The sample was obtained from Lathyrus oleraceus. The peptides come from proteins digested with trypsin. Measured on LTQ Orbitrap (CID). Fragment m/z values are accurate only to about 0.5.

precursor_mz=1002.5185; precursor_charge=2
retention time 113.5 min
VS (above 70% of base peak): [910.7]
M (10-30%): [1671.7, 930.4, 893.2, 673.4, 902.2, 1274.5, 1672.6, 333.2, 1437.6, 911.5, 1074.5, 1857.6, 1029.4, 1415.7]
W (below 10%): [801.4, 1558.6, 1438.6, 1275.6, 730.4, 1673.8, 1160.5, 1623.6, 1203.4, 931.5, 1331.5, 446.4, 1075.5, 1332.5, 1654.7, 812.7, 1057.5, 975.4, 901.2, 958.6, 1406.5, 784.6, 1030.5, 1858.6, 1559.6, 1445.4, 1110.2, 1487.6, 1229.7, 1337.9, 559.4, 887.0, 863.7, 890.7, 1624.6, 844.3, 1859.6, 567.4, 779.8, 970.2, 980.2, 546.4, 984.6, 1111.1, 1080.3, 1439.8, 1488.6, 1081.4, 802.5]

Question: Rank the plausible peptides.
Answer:
1. ALPVWYNMVEQNLIGEK (confident, 99%)

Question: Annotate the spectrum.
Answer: y3 = 333.2, y4 = 446.4, y5 = 559.4, y6 = 673.4, y7 = 801.4, y8 = 930.4, y9 = 1029.4, y10 = 1160.5, y11 = 1274.5, y12 = 1437.6, y13 = 1623.6, y15++ = 910.7, b5 = 567.4, b6 = 730.4, b7 = 844.3, b8 = 975.4, b9 = 1074.5, b10 = 1203.4, b11 = 1331.5, b12 = 1445.4, b13 = 1558.6, b14 = 1671.7, b16 = 1857.6, b9-NH3 = 1057.5, b14-NH3 = 1654.7, y7 isotope = 802.5, y8 isotope = 931.5, y9 isotope = 1030.5, b9 isotope = 1075.5, y11 isotope = 1275.6, b11 isotope = 1332.5, y12 isotope = 1438.6, b13 isotope = 1559.6, y13 isotope = 1624.6, b14 isotope = 1672.6, b16 isotope = 1858.6

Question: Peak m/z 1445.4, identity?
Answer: The signal at m/z 1445.4 corresponds to b12, namely the first 12 residues (ALPVWYNMVEQN), charge 1+.

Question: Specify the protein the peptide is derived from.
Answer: Aspartic proteinase (KIW84_030721, A0A9D4XQI1, Pisum sativum), residues 206 to 222 (other genes whose proteins hold it: 1).

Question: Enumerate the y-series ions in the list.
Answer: y3, y4, y5, y6, y7, y8, y9, y10, y11, y12, y13 and y15.

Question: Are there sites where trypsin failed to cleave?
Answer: It has none.